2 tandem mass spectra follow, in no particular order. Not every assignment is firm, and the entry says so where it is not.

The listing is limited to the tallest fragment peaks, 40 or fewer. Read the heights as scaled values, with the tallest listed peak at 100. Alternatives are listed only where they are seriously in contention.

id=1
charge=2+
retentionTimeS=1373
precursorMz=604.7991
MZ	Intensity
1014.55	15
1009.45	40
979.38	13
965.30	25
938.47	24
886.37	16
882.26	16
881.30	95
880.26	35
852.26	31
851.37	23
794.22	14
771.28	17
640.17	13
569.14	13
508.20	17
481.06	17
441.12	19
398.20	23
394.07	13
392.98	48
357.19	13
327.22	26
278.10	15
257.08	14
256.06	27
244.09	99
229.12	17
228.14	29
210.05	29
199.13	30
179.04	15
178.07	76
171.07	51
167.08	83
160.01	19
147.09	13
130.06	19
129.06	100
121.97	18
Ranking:
1. H(+57.02)KDDSPDLPK (60%)
2. (+57.02)-HKDDSPDLPK (30%)
Positional isomers that this scan does not fully resolve.
Interpreted peaks for the leading candidate:
mz,ion
147.09,y(1)
244.09,y(2)
357.19,y(3)
569.14,y(5)
771.28,y(7)
886.37,y(8)
1014.55,y(9)
640.17,b(5)
852.26,b(7)
965.30,b(8)
129.06,y(1)-H2O
167.08,a(1)

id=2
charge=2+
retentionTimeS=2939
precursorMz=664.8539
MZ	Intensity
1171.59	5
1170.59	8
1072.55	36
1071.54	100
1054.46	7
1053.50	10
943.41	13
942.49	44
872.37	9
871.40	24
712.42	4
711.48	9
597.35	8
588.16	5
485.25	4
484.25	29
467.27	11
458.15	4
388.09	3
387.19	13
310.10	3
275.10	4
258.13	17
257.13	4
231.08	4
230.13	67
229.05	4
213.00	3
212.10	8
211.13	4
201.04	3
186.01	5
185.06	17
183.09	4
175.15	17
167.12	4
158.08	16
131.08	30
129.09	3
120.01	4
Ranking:
1. (+57.02)-TVEAC(+57.02)NLPIVR (70%)
2. something unlisted (30%)
Interpreted peaks:
mz,ion
175.15,y(1)
484.25,y(4)
597.35,y(5)
711.48,y(6)
871.40,y(7)
942.49,y(8)
1071.54,y(9)
1170.59,y(10)
258.13,b(2)
458.15,b(4)
158.08,y(1)-NH3
257.13,y(2)-NH3
467.27,y(4)-NH3
1053.50,y(9)-H2O
131.08,a(1)
230.13,a(2)
387.19,b(3) or y(3)
485.25,y(4) isotope
712.42,y(6) isotope
872.37,y(7) isotope
943.41,y(8) isotope
1072.55,y(9) isotope
1171.59,y(10) isotope

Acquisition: The proteins had been digested by trypsin. The experiment used HCD for fragmentation. Expect fragment mass errors of up to 0.5 m/z.